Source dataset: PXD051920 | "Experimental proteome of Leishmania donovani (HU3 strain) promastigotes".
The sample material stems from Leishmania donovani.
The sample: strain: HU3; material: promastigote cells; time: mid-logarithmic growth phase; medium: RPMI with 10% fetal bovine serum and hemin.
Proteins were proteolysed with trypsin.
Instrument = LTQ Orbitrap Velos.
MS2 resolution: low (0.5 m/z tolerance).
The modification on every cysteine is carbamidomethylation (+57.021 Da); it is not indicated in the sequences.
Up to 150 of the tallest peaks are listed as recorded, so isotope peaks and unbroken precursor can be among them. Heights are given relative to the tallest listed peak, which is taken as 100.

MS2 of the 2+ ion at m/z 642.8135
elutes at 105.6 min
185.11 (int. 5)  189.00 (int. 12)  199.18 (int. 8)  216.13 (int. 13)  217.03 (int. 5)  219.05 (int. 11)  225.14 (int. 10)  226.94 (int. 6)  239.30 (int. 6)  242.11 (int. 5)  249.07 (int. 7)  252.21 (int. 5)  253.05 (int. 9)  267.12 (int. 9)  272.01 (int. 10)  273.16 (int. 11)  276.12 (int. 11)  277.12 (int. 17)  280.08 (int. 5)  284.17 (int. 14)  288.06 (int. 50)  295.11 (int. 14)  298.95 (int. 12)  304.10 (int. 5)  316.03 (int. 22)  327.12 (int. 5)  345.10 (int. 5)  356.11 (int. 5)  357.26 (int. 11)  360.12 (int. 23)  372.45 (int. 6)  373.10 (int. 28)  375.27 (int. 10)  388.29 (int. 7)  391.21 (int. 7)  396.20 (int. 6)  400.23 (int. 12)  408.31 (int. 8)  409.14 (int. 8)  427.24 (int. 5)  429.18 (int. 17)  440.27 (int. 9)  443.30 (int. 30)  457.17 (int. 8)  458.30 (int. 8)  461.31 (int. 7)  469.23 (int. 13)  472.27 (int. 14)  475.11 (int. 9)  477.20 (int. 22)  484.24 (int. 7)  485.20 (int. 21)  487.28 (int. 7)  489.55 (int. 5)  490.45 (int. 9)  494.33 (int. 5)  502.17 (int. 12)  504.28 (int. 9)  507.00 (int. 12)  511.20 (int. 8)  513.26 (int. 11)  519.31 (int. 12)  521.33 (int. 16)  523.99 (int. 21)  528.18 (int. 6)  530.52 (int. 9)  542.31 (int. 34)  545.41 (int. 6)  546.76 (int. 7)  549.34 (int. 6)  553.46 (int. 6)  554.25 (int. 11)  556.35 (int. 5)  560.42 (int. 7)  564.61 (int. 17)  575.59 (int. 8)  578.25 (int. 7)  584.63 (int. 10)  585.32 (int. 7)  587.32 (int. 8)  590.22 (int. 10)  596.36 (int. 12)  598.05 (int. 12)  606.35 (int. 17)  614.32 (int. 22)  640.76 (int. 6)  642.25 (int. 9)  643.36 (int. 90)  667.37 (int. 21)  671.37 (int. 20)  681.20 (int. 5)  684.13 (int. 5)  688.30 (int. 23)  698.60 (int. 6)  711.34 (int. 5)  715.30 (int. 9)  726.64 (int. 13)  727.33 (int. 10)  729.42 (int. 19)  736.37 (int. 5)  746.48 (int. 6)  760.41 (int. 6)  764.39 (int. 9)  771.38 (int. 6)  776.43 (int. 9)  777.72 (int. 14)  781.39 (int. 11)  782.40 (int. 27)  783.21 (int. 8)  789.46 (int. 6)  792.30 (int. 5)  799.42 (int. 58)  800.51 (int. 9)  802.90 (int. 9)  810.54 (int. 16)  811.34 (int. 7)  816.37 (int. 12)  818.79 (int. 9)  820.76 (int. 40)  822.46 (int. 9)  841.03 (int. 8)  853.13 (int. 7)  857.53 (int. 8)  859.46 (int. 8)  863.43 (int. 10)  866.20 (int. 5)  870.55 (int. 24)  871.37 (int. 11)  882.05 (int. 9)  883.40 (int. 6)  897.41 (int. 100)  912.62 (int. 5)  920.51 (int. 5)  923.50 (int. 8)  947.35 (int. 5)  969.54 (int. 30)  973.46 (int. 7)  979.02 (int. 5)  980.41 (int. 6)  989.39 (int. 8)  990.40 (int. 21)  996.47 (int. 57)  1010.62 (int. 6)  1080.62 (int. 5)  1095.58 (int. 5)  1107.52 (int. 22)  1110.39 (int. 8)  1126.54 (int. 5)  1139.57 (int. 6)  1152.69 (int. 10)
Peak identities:
a2 288.06
b2 316.03
a3 345.10
b3 373.10
y6^2 400.23
y3 443.30
a4 458.30
y4 542.31
b5 614.32
y5 671.37
y6-18 781.39
y6-17 782.40
y6-17 13C 783.21
y6 799.42
y6 13C 800.51
y8 969.54
b8 973.46
y9-18 1080.62
Sequence: WEGIQEVMHR
Estimated probability: 99%
Modifications: none; Elemental formula: C56H85N17O16S; Calculated monoisotopic mass: 1283.6081 Da; Precursor mass error: +3.4 ppm; Share of listed intensity explained: 20%; Cleavages seen: 7 of 9; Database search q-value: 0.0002; Observed mass: 1283.612 Da